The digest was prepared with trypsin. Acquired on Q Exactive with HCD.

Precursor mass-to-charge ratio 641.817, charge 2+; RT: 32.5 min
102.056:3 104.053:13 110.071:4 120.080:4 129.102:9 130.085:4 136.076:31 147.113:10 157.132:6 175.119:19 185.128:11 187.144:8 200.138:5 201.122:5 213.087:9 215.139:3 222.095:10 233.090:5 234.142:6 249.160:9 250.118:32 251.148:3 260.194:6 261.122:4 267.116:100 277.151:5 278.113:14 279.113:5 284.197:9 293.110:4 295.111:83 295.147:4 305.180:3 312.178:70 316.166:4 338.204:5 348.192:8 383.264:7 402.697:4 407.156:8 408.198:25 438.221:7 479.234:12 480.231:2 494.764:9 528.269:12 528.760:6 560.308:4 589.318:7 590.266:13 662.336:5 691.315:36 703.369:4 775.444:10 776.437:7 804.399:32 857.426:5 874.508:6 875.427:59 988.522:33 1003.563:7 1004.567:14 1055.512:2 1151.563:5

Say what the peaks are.
104.053: imm(M), 110.071: imm(H), 136.076: imm(Y), 157.132: internal IA-CO, 175.119: y1, 185.128: internal IA, 187.144: internal LT-CO, 215.139: internal LT, 267.116: a2, 295.111: b2, 295.147: y2-NH3, 312.178: y2, 348.192: internal YIA, 408.198: b3, 438.221: y7²⁺, 479.234: b4, 494.764: y8²⁺, 590.266: y4, 691.315: y5, 804.399: y6, 857.426: y7-H2O, 875.427: y7, 988.522: y8

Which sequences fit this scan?
MYIALTYDHR
Estimated confidence: 99%

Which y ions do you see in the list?
y1, y2, y4, y5, y6, y7 and y8.

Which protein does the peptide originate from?
Dihydrolipoyllysine-residue succinyltransferase component of 2-oxoglutarate dehydrogenase complex, mitochondrial (PSYICH_LOCUS15619, A0A9P0DBL7), residues 442 to 451.